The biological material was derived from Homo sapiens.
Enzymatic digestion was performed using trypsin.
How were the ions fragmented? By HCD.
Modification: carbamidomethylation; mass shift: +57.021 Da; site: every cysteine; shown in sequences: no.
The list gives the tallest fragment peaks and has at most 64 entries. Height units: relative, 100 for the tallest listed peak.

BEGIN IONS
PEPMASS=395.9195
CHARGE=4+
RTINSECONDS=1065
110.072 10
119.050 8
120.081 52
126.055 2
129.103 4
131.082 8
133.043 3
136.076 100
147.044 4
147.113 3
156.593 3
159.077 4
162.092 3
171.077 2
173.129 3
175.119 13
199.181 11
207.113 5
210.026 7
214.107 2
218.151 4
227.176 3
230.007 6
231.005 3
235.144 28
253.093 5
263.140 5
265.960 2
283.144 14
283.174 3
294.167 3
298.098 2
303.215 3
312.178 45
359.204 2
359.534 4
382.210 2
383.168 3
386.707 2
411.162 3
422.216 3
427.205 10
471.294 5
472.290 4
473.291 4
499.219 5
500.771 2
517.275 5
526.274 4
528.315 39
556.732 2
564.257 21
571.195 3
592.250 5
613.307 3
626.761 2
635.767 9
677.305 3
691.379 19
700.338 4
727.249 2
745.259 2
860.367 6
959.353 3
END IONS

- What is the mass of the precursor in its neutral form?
  Using (m/z − 1.00728) × 4, the mass is 1579.649 Da.

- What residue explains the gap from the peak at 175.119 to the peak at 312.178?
  For a gap of 137.059, the match is histidine (H), with residue mass 137.059.

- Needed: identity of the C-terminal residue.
  Arginine, written R.

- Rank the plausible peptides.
  YFSADHCSSVDHR (prob. 99%)

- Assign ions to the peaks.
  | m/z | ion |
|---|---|
| 136.076 | immonium Y |
| 120.081 | immonium F |
| 312.178 | y2 |
| 283.144 | a2 |
| 175.119 | y1 |
| 110.072 | immonium H |
| 427.205 | y3 |
| 635.767 | y11 2+ |
| 131.082 | int. SA-CO |
| 860.367 | y7 |
| 253.093 | int. DH |
| 499.219 | y8 2+ |
| 592.250 | y10 2+ |
| 700.338 | y6 |
| 526.274 | y4 |
| 159.077 | int. SA |
| 613.307 | y5 |
| 156.593 | y2 2+ |
| 411.162 | int. SADH |
| 294.167 | y2-H2O |
| 133.043 | immonium C(cam) |
| 214.107 | y3 2+ |
| 556.732 | y9 2+ |
| 626.761 | y11-H2O 2+ |
| 298.098 | int. HC |

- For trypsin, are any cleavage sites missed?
  It has none.

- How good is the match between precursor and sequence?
  A theoretical m/z of 395.9191 puts the error at +1.0 ppm.

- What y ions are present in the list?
  y1, y2, y3, y4, y5, y6, y7, y8, y9, y10 and y11.